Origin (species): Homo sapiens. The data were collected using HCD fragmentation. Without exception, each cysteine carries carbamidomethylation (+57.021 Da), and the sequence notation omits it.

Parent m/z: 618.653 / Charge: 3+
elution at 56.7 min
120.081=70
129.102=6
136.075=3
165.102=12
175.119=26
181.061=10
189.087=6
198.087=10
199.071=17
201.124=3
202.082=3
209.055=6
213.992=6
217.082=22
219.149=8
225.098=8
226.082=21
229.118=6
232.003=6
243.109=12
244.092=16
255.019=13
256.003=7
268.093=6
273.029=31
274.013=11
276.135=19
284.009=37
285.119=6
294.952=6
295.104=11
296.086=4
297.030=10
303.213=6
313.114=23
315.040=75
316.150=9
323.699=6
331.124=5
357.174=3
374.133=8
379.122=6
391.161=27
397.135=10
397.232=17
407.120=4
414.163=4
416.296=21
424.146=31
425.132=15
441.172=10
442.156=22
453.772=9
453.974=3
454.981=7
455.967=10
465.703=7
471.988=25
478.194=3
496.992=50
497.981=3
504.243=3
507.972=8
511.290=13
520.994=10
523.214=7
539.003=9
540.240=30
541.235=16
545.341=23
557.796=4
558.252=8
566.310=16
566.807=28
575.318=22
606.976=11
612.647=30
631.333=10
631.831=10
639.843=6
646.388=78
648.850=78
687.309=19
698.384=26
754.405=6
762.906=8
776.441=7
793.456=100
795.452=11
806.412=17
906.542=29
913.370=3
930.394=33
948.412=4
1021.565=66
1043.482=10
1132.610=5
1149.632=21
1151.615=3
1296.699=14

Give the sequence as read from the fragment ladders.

The precursor is at m/z 618.653, its charge is 3+, and its neutral mass is 1852.937 Da.

y ladder, starting at 19.018 for water plus a proton, read from the C-terminus:
y1 175.119: +156.101 = R
y2 303.213: +128.094 = K
y3 416.296: +113.083 = L/I
y4 545.341: +129.045 = E
y5 646.388: +101.047 = T
y6 793.456: +147.068 = F
y7 906.542: +113.086 = L/I
y8 1021.565: +115.023 = D
y9 1149.632: +128.067 = Q
y10 1296.699: +147.067 = F
The last y ion falls 557.25 short of MH+, which corresponds to a gap that this step does not resolve

In the b series, reading runs from the N-terminus and begins at a proton (1.007):
b2 243.109: +242.102 = possibly N + Q
b(n) 558.252: +315.143 = a gap that this step does not resolve
b(n) 948.412: +390.160 = a gap that this step does not resolve

Partial sequence: [242.102][315.143]FQDLFTELKR. Leu and Ile weigh the same, so both are written L.

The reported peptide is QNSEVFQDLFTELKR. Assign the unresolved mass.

- QN: calculated 242.102, observed 242.102
- SEV: calculated 315.143, observed 315.143
Calculated mass 1852.932 Da; observed 1852.937 Da.

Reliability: 99%
Interpreted peaks:
mz,ion
120.08,F immonium
175.12,y1
189.09,int(SE-28)
199.07,int(SE-18)
201.12,int(EV-28)
202.08,int(NS)
217.08,int(SE)
225.10,b2-18
226.08,b2-17
229.12,int(EV)
243.11,b2
244.09,int(QD)
276.14,int(FQ)
303.21,y2
313.11,b3-17
316.15,int(SEV)
323.70,y5^2
331.12,int(NSE)
357.17,int(QDL)
391.16,int(FQD)
397.23,y6^2
416.30,y3
441.17,b4-18
442.16,b4-17
453.77,y7^2
504.24,int(EVFQ)
511.29,y8^2
540.24,b5-18
545.34,y4
558.25,b5
566.31,y9-18^2
566.81,y9-17^2
575.32,y9^2
612.65,parent-18^3
639.84,y10-18^2
646.39,y5
648.85,y10^2
687.31,b6-18
698.38,y11^2
754.41,y12-17^2
762.91,y12^2
776.44,y6-17
793.46,y6
806.41,y13^2
906.54,y7
930.39,b8-18
948.41,b8
1021.57,y8
1043.48,b9-18
1132.61,y9-17
1149.63,y9
1296.70,y10